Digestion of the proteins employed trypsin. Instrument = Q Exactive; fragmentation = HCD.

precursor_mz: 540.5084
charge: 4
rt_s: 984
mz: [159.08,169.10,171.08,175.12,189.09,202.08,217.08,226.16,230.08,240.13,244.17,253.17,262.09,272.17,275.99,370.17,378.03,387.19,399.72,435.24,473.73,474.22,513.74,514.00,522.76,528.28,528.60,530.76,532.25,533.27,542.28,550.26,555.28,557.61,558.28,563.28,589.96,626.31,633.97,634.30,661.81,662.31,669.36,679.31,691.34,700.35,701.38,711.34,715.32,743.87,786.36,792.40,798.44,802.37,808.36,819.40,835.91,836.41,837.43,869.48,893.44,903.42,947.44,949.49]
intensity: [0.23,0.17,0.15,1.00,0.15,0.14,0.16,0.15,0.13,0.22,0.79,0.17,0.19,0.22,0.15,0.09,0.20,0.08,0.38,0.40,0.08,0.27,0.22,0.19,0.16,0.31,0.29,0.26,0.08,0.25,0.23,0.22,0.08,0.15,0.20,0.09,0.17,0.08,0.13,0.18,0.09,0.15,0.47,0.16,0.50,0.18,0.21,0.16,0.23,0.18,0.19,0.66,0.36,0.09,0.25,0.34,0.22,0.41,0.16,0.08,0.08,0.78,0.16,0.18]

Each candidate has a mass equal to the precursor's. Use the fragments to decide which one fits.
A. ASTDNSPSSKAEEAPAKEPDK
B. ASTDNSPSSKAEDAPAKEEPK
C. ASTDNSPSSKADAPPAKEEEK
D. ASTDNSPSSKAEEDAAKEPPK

B: ASTDNSPSSKAEDAPAKEEPK.

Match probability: 99%
Peak identities: 244.17 = y2+, 701.38 = y6+, 798.44 = y7+, 399.72 = y7++, 869.48 = y8+, 435.24 = y8++, 700.35 = y13++, 743.87 = y14++, 792.40 = y15++, 528.60 = y15+++, 835.91 = y16++, 557.61 = y16+++, 633.97 = y18+++, 159.08 = b2+, 226.16 = y2-H2O+, 691.34 = y13-H2O++, 240.13 = internal APA, 555.28 = internal PAKEE, 634.30 = y18+++ iso1, 836.41 = y16++ iso1